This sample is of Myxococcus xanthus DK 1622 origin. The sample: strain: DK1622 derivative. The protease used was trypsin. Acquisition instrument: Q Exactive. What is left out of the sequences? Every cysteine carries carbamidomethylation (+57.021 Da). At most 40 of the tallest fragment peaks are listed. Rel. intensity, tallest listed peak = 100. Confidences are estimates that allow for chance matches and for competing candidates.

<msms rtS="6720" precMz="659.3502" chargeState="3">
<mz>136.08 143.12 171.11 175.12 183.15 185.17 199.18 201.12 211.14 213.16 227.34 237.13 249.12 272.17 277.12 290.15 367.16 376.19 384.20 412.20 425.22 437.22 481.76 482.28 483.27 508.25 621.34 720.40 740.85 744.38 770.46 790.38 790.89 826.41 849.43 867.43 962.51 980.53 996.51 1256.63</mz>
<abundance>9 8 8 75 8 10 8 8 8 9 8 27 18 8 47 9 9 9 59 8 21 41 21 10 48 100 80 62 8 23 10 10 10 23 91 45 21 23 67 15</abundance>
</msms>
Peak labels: {"175.12": "y1 +R", "290.15": "y2 +D", "437.22": "y3 +F", "508.25": "y4 +A", "621.34": "y5 +L", "720.40": "y6 +V", "996.51": "y8 +FE", "237.13": "b2 +VH", "384.20": "b3 +F", "483.27": "b4 +V", "867.43": "b8", "980.53": "b9 +I", "1256.63": "b11 +FE", "425.22": "b8-H2O^2", "962.51": "b9-H2O", "481.76": "b9-H2O^2", "185.17": "VL-CO internal", "213.16": "VL internal", "249.12": "FE-CO internal", "277.12": "FE internal", "376.19": "FEV internal"}
Putative IDs:
1. VHFVPDATIFEVLAFDR | 99%
Mods: none
Chemical formula: C94H138N22O25
Theoretical neutral mass: 1975.0203 Da
Precursor mass error: +4.3 ppm
Backbone bonds with an ion: 11 of 16
Protein: DNA topoisomerase (ATP-hydrolyzing) (MXAN_5971, Q1CZR7)
Species: Myxococcus xanthus
Precursor neutral mass: 1975.029 Da
Stretches of unproven order: V1-H2, P5-T8, F10-E11